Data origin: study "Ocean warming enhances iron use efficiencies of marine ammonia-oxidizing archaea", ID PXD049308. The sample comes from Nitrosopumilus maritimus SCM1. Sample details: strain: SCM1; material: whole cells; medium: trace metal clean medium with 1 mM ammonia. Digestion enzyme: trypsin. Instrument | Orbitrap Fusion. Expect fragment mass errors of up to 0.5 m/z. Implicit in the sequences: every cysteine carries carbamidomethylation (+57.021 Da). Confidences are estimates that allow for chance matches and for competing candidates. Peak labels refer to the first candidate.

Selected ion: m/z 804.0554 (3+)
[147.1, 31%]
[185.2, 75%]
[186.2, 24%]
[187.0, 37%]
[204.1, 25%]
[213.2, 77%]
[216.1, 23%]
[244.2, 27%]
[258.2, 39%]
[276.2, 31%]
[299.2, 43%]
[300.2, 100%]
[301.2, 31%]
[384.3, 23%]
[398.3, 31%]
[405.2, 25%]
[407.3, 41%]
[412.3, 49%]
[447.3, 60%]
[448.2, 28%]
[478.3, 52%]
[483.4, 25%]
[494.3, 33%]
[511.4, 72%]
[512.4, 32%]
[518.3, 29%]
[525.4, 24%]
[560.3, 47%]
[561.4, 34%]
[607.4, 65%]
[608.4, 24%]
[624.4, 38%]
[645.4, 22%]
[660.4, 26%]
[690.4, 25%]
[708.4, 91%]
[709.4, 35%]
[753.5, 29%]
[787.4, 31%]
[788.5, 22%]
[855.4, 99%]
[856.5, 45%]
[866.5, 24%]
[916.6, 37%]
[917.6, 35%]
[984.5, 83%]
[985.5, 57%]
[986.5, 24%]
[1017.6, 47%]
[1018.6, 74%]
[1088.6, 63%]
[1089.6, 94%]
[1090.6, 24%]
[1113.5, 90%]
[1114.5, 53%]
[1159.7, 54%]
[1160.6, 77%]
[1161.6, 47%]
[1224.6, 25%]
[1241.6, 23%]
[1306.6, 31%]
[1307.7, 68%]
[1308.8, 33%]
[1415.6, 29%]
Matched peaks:
147.1  y1+ +K
276.2  y2+ +E
407.3  y3+ +M
204.1  y3++
478.3  y4+ +A
607.4  y5+ +E
708.4  y6+ +T
855.4  y7+ +F
984.5  y8+ +E
1113.5  y9+ +E
1241.6  y10+ +Q
1415.6  y12+ +SS
213.2  b2+ +VL
398.3  b4+ +AN
511.4  b5+ +L
624.4  b6+ +I
866.5  b8+ +QN
690.4  y6-H2O+
1224.6  y10-NH3+
494.3  b5-NH3+
185.2  a2+
483.4  a5+
512.4  b5+ isotope
608.4  y5+ isotope
709.4  y6+ isotope
856.5  y7+ isotope
985.5  y8+ isotope
1114.5  y9+ isotope
Sequence: VLANLIQNESSQEEFTEAMEK
Confidence in the match: firm, 99%
Chemical formula: C102H164N26O39S
Calculated mass: 2409.1370 Da
Matched intensity: 47%
Bond coverage: 16 of 20
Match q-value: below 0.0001
Protein: Chemotaxis methyl-accepting receptor HlyB-like 4HB MCP domain-containing protein (Nmar_1414, A9A3P8)
Observed mass: 2409.144 Da
Order not shown by the fragments: V1-L2, A3-N4, Q7-N8